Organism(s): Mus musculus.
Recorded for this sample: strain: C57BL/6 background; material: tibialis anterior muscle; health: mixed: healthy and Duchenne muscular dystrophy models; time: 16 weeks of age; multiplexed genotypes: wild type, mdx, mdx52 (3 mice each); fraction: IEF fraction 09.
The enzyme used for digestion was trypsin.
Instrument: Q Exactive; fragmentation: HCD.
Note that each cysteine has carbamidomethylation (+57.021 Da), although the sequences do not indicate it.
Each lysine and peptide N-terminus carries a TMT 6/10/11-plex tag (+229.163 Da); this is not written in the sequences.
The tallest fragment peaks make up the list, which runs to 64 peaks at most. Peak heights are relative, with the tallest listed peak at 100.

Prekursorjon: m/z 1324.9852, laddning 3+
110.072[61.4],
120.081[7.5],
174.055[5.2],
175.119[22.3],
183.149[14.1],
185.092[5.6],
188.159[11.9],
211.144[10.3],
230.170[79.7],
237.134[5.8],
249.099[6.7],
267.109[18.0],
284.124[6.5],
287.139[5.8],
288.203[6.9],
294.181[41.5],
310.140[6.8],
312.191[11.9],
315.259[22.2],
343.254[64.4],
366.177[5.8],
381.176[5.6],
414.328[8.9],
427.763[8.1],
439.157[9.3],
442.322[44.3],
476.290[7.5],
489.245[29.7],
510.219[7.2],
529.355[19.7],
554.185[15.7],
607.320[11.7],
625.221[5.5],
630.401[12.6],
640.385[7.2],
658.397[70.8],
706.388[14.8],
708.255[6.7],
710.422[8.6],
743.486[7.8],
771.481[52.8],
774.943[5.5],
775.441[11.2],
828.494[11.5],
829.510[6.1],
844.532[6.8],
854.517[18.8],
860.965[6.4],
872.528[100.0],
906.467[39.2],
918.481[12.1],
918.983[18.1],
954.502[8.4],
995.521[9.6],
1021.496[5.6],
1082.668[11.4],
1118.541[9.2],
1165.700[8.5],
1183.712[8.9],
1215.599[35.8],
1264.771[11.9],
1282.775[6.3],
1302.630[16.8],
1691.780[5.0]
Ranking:
  LVSELTPLTVHEGDDATFQCEVSPPDAEVTW[Dioxidation]LR (confidence 90%)
Modifications: dioxidation on W31
Chemical formula: C171[13C]4H271N42[15N]O60S
Backbone bonds with an ion: 22 of 32
Protein: Obscurin-like protein 1 (Obsl1, D3YYU8)
Position in protein: 1270-1302
Stretches of unproven order: P7-L8, G13-D14, A16-V22, A27-E28, T30-W31
What each peak is: 175.119 -> y1 +R, 288.203 -> y2 +L, 607.320 -> y4 +TW[Dioxidation], 706.388 -> y5 +V, 906.467 -> y7 +AE, 1021.496 -> y8 +D, 1118.541 -> y9 +P, 1215.599 -> y10 +P, 1302.630 -> y11 +S, 343.254 -> b1 +L, 442.322 -> b2 +V, 529.355 -> b3 +S, 658.397 -> b4 +E, 771.481 -> b5 +L, 872.528 -> b6 +T, 1082.668 -> b8 +PL, 1183.712 -> b9 +T, 1282.775 -> b10 +V, 710.422 -> b11 2+ +H, 774.943 -> b12 2+ +E, 860.965 -> b14 2+ +GD, 918.481 -> b15 2+ +D, 489.245 -> y3-NH3, 640.385 -> b4-H2O, 854.517 -> b6-H2O, 1165.700 -> b9-H2O, 1264.771 -> b10-H2O, 995.521 -> b17-H2O 2+, 315.259 -> a1, 414.328 -> a2, 630.401 -> a4, 743.486 -> a5, 844.532 -> a6, 183.149 -> int. PL-CO, 185.092 -> int. SP, 211.144 -> int. PL, 237.134 -> int. VH, 249.099 -> int. HE-H2O, 267.109 -> int. HE, 284.124 -> int. PDA, 294.181 -> int. LTP-H2O, 310.140 -> int. PPD, 312.191 -> int. LTP, 366.177 -> int. VHE, 381.176 -> int. PPDA, 439.157 -> int. HEGD, 510.219 -> int. PPDAE, 110.072 -> immonium H, 120.081 -> immonium F, 230.170 -> cleaved tag, 918.983 -> b15 2+ iso1